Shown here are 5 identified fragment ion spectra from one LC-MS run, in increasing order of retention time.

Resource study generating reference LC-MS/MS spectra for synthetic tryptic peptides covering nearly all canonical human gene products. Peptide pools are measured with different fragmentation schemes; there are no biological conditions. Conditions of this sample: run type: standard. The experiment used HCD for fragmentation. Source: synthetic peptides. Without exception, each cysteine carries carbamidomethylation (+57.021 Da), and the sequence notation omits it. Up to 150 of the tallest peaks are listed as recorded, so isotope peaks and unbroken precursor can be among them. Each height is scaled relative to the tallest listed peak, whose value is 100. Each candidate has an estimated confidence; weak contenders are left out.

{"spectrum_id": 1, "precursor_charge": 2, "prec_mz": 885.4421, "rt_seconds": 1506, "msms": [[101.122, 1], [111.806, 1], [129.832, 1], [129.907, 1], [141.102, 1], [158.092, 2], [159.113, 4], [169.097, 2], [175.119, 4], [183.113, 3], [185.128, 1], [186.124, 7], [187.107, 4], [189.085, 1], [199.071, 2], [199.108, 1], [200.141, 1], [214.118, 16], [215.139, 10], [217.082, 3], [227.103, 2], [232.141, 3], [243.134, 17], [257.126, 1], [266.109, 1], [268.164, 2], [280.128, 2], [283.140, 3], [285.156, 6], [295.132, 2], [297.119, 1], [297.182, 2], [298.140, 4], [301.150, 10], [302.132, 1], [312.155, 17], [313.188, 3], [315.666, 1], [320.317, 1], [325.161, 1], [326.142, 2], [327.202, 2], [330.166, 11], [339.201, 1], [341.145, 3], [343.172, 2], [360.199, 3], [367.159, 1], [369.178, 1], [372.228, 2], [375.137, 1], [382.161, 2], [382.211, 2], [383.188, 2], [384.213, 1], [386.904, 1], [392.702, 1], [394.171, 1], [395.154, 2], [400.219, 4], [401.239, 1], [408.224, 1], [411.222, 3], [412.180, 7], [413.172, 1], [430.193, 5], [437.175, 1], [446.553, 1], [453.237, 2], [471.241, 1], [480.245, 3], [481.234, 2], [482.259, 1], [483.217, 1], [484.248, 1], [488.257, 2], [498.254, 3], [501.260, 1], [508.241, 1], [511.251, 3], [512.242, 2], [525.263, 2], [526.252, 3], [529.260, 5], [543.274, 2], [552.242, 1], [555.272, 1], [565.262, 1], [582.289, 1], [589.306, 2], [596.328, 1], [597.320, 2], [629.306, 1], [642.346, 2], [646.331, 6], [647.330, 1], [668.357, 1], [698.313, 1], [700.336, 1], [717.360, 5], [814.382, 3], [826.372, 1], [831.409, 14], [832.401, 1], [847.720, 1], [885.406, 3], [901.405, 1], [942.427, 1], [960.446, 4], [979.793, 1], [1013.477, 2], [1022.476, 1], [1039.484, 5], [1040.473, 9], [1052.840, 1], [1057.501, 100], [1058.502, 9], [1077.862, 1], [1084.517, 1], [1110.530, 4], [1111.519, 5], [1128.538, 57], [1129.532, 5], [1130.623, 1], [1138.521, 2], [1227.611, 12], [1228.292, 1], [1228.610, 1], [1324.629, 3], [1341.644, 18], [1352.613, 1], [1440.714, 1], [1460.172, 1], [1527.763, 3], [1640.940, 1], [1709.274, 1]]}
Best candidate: IESVNVAPENAGTQQGR, high, 99%
Precursor error: -0.4 ppm
Peak identities:
mz,ion
141.10,AP-CO internal
158.09,y1-NH3+
159.11,SV-CO internal
169.10,AP internal
175.12,y1+
186.12,VN-CO internal
187.11,SV internal
189.09,ES-CO internal
199.07,ES-H2O internal
199.11,PE-CO internal
214.12,VN internal
215.14,a2+
217.08,ES internal
227.10,PE internal
232.14,y2+
243.13,b2+
257.13,QQ internal
268.16,VAP internal
280.13,APE-H2O internal
283.14,SVN-H2O internal
285.16,NVA internal
298.14,APE internal
301.15,SVN internal
312.16,b3-H2O+
313.19,VNV internal
330.17,b3+
341.15,PEN internal
343.17,y3-NH3+
360.20,y3+
382.21,NVAP internal
400.22,SVNV internal
411.22,b4-H2O+
412.18,APEN internal
430.19,ESVN internal
488.26,y4+
525.26,b5-H2O+
526.25,b5-NH3+
529.26,y10++
543.27,b5+
589.31,y5+
629.31,y6-NH3+
642.35,b6+
646.33,y6+
647.33,y6+ M+1
700.34,y7-NH3+
717.36,y7+
814.38,y8-NH3+
831.41,y8+
960.45,y9+
1039.48,y10-H2O+
1040.47,y10-NH3+
1057.50,y10+
1058.50,y10+ M+1
1110.53,y11-H2O+
1111.52,y11-NH3+
1128.54,y11+
1129.53,y11+ M+1
1227.61,y12+
1228.61,y12+ M+1
1324.63,y13-NH3+
1341.64,y13+
1440.71,y14+
1527.76,y15+

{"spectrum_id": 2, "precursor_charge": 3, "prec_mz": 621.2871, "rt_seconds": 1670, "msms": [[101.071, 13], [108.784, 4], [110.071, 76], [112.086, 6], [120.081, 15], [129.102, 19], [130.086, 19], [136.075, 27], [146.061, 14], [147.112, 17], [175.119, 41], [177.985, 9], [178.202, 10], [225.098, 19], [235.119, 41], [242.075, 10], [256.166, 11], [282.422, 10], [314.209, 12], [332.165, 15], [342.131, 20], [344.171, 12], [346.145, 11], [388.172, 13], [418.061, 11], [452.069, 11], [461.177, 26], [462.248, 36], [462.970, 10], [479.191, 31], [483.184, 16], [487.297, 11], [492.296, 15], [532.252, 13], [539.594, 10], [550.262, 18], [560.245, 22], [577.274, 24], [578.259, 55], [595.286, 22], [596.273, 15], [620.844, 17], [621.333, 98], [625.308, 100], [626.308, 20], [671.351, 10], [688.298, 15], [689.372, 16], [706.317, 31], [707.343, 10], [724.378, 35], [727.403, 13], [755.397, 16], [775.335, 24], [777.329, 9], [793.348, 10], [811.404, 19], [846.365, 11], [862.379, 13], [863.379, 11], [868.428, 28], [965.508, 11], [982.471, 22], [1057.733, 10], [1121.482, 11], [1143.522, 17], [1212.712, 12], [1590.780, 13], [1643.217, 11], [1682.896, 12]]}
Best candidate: HPEDVQSSNGSVYTWR, high, 99%
Precursor error: +0.2 ppm
Peak identities:
mz,ion
101.07,imm. Q
110.07,imm. H
112.09,imm. R-NH3
136.08,imm. Y
175.12,y1+
235.12,b2+
342.13,PED internal
344.17,y2-NH3+
346.15,b3-H2O+
388.17,b7-H2O++
461.18,b4-H2O+
462.25,y3+
479.19,b4+
550.26,a5+
560.25,b5-H2O+
578.26,b5+
625.31,y4+
626.31,y4+ M+1
688.30,b6-H2O+
706.32,b6+
707.34,y5-NH3+
724.38,y5+
775.34,b7-H2O+
793.35,b7+
811.40,y6+
862.38,b8-H2O+
863.38,b8-H2O+ M+1
868.43,y7+
982.47,y8+

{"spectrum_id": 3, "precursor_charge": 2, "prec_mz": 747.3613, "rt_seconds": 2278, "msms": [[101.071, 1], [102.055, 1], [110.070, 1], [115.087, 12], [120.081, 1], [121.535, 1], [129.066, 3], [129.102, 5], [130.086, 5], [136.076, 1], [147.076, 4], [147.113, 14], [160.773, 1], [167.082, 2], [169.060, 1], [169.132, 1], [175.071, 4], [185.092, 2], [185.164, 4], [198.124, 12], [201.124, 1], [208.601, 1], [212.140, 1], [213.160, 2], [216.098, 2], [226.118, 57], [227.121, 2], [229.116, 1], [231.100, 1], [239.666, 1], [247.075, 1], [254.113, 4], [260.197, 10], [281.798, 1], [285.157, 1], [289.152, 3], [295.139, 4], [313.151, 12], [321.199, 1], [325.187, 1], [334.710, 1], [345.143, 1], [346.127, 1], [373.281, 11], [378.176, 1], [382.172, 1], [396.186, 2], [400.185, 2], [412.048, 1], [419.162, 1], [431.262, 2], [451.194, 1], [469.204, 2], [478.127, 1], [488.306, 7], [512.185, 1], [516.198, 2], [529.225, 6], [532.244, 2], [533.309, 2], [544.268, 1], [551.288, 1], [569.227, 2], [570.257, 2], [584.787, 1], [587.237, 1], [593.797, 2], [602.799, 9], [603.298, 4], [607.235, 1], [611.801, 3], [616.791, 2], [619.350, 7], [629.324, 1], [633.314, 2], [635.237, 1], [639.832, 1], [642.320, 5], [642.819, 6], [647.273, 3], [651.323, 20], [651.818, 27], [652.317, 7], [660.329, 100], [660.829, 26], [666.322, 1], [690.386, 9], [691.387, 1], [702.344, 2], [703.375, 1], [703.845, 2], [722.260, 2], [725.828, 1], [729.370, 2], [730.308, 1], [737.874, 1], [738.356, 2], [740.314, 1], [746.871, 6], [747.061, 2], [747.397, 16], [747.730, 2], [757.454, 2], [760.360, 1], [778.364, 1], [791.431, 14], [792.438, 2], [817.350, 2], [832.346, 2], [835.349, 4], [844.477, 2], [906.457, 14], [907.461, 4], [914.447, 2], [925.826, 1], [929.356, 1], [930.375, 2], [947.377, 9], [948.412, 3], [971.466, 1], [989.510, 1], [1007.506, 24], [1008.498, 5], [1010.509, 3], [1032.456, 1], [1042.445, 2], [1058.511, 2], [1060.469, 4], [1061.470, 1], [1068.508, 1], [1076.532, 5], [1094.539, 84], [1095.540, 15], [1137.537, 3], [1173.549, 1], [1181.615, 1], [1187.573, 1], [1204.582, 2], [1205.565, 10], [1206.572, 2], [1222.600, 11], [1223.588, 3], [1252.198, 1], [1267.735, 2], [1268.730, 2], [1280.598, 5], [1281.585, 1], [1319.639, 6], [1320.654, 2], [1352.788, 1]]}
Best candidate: SSPQSTDTAMDLLK, high, 99%
Precursor error: +0.1 ppm
Peak identities:
mz,ion
101.07,imm. Q
129.10,y1-H2O+
130.09,y1-NH3+
147.08,a2+
147.11,y1+
167.08,SP-H2O internal
175.07,b2+
185.09,SP internal
198.12,PQ-CO internal
216.10,QS internal
226.12,PQ internal
227.12,PQ internal M+1
247.08,MD internal
254.11,b3-H2O+
260.20,y2+
295.14,SPQ-H2O internal
313.15,SPQ internal
373.28,y3+
382.17,b4-H2O+
400.19,b4+
419.16,DTAM internal
469.20,b5-H2O+
488.31,y4+
529.23,PQSTD internal
570.26,b6-H2O+
602.80,y11-H2O++
603.30,y11-H2O++ M+1
611.80,y11++
619.35,y5+
651.32,y12-H2O++
651.82,y12-NH3++
652.32,y12-NH3++ M+1
660.33,y12++
660.83,y12++ M+1
690.39,y6+
691.39,y6+ M+1
703.85,y13++
738.36,prec-H2O++
791.43,y7+
792.44,y7+ M+1
906.46,y8+
907.46,y8+ M+1
1007.51,y9+
1076.53,y10-H2O+
1094.54,y10+
1095.54,y10+ M+1
1204.58,y11-H2O+
1205.57,y11-NH3+
1206.57,y11-NH3+ M+1
1222.60,y11+
1319.64,y12+
1320.65,y12+ M+1

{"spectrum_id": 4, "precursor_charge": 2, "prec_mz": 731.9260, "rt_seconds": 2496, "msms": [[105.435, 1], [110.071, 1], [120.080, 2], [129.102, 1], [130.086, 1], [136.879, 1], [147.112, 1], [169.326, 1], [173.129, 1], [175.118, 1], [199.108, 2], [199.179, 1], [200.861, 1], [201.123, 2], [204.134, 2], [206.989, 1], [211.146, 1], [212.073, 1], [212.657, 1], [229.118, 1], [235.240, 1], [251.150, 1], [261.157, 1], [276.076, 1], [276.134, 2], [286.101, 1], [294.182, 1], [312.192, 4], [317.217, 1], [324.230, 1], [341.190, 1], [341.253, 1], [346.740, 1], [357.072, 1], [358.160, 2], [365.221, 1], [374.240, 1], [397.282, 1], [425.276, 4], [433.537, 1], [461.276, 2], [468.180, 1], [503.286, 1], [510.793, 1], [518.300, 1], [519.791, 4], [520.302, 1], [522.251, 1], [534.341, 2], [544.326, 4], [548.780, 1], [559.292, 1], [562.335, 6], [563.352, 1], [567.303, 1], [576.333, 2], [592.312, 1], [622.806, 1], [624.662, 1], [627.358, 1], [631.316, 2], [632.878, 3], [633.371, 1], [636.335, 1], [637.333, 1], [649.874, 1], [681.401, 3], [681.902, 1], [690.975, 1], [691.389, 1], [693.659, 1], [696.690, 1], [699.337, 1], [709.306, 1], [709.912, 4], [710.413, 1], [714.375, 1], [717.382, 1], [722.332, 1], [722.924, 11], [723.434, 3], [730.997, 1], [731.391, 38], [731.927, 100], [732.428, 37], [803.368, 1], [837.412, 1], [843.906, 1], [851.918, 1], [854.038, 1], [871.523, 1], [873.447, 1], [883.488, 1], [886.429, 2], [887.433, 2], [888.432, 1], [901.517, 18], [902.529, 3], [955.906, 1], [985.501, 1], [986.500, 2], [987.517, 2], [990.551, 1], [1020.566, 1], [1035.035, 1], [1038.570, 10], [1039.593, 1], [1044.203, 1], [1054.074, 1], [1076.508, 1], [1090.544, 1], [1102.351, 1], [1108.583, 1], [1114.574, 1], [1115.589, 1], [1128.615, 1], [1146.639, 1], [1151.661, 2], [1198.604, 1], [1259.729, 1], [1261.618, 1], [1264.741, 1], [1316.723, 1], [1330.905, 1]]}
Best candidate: TPLLHPLVMGSLGK, high, 99%
Precursor error: -0.2 ppm
Peak identities:
mz,ion
110.07,imm. H
129.10,y1-H2O+
130.09,y1-NH3+
147.11,y1+
173.13,SL-CO internal
199.11,b2+
201.12,SL internal
204.13,y2+
211.15,PL internal
251.15,LH internal
294.18,b3-H2O+
312.19,b3+
317.22,y3+
324.23,PLL internal
397.28,a4+
425.28,b4+
461.28,y5+
510.79,y10-H2O++
519.79,y10++
534.34,a5+
544.33,b5-H2O+
562.34,b5+
576.33,y11++
592.31,y6+
632.88,y12++
649.87,b13-H2O++
681.40,y13++
681.90,y13++ M+1
691.39,y7+
722.92,prec-H2O++
731.93,prec++
732.43,prec++ M+1
901.52,y9+
1020.57,y10-H2O+
1038.57,y10+
1128.62,b11-H2O+
1146.64,b11+
1151.66,y11+
1259.73,b12+
1264.74,y12+
1316.72,b13+

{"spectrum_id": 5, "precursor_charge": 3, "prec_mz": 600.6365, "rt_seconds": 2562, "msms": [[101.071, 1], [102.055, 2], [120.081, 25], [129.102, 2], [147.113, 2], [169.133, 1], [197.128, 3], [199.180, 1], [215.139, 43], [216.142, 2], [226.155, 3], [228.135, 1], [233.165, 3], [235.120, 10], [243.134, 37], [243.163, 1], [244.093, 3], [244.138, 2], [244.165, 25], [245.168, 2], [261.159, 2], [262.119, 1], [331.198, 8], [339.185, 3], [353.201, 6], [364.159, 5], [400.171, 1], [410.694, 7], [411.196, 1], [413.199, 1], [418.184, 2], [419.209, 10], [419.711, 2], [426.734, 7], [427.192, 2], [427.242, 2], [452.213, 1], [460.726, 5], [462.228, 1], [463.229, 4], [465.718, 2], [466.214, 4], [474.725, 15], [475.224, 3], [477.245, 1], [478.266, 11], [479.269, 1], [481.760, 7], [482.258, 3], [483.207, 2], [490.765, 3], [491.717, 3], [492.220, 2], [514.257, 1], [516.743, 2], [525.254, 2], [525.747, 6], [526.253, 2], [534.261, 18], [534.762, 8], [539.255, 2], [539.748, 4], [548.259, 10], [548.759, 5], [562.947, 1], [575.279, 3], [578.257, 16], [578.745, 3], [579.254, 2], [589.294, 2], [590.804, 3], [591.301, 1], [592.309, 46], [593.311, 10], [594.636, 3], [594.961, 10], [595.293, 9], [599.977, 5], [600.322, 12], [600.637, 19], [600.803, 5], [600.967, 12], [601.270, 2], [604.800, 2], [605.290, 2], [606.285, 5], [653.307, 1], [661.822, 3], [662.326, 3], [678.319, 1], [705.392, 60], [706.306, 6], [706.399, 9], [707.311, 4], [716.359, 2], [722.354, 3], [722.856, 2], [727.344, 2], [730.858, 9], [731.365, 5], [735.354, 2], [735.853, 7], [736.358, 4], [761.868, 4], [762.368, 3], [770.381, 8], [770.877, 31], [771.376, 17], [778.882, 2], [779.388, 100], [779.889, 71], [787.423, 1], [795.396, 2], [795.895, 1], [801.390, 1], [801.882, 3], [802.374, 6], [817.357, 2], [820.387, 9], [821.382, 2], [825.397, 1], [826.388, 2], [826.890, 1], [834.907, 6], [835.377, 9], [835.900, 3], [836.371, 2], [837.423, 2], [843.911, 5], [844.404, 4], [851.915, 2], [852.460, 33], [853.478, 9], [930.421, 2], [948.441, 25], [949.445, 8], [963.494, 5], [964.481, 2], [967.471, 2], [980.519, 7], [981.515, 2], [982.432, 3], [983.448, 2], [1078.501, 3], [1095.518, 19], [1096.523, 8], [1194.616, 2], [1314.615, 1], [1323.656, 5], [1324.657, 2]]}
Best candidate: LEPHEVDQFLNFSPK, high, 99%
Precursor error: -0.7 ppm
Peak identities:
mz,ion
101.07,imm. Q
102.06,imm. E
120.08,imm. F
129.10,y1-H2O+
147.11,y1+
215.14,a2+
216.14,a2+ M+1
226.16,y2-H2O+
228.14,LN internal
233.17,FL-CO internal
235.12,PH internal
243.13,b2+
244.09,DQ internal
244.14,b2+ M+1
244.17,y2+
245.17,y2+ M+1
261.16,FL internal
262.12,NF internal
331.20,y3+
353.20,y6++
364.16,EPH internal
410.69,b7++
411.20,b7++ M+1
426.73,y7++
463.23,PHEV internal
465.72,b8-H2O++
466.21,b8-NH3++
474.73,b8++
475.22,b8++ M+1
477.25,b4+
478.27,y4+
479.27,y4+ M+1
481.76,y8-H2O++
482.26,y8-H2O++ M+1
490.77,y8++
539.26,b9-H2O++
539.75,b9-NH3++
548.26,b9++
548.76,b9++ M+1
575.28,y5-NH3+
578.26,PHEVD internal
589.29,y10-NH3++
592.31,y5+
593.31,y5+ M+1
594.64,prec-H2O+++
594.96,prec-NH3+++
595.29,prec-NH3+++ M+1
600.64,prec+++
600.97,prec+++ M+1
604.80,b10++
606.29,b5+
653.31,b11-NH3++
661.82,b11++
662.33,b11++ M+1
705.39,y6+
706.40,y6+ M+1
722.35,y12-NH3++
722.86,y12-NH3++ M+1
730.86,y12++
731.37,y12++ M+1
735.35,b12++
770.38,y13-H2O++
770.88,y13-NH3++
771.38,y13-NH3++ M+1
779.39,y13++
779.89,y13++ M+1
802.37,b7-H2O+
820.39,b7+
834.91,y14-H2O++
843.91,y14++
852.46,y7+
948.44,b8+
949.45,b8+ M+1
963.49,y8-NH3+
980.52,y8+
981.52,y8+ M+1
1095.52,b9+
1096.52,b9+ M+1
1194.62,y10+
1323.66,y11+
1324.66,y11+ M+1